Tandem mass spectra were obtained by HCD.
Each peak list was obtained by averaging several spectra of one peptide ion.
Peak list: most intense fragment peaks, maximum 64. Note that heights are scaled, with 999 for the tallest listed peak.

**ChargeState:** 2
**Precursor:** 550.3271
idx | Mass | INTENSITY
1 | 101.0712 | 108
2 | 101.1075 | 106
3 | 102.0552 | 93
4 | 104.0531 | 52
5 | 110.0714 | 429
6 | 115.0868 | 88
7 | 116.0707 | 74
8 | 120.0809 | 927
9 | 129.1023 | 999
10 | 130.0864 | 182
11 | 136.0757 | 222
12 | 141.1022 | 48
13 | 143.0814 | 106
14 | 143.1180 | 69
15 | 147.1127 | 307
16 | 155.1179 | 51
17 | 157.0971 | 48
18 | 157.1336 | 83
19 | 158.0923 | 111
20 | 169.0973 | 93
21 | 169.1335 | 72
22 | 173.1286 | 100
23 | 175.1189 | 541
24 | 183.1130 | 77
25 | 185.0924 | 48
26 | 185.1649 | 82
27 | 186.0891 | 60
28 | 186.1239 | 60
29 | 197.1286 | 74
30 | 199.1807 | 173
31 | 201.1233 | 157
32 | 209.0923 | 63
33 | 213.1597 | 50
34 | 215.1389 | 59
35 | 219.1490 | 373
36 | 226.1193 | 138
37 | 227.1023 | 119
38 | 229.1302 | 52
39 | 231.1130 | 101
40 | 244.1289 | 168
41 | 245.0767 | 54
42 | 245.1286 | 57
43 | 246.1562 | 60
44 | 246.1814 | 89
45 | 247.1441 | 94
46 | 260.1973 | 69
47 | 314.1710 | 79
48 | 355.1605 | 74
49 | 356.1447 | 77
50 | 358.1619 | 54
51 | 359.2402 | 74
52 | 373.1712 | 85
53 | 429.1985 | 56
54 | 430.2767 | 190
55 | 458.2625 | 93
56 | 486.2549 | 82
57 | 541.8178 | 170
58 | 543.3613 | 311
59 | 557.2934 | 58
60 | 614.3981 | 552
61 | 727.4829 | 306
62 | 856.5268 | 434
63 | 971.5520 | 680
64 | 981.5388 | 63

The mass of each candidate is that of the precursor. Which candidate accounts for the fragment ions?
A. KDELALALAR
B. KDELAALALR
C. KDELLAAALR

It's A: KDELALALAR.

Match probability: 0.99
Peaks accounted for: 101.11 [a1], 102.06 [E immonium], 158.09 [y1-NH3], 175.12 [y1], 226.12 [b2-H2O], 227.10 [b2-NH3], 229.13 [y2-NH3], 244.13 [b2], 245.08 [int DE], 245.13 [b2 iso1], 246.16 [y2], 314.17 [int ELA], 355.16 [b3-H2O], 356.14 [b3-NH3], 358.16 [int DEL], 359.24 [y3], 373.17 [b3], 429.20 [int DELA], 430.28 [y4], 458.26 [a4], 486.25 [b4], 541.82 [parent-NH3++], 543.36 [y5], 557.29 [b5], 614.40 [y6], 727.48 [y7], 856.53 [y8], 971.55 [y9]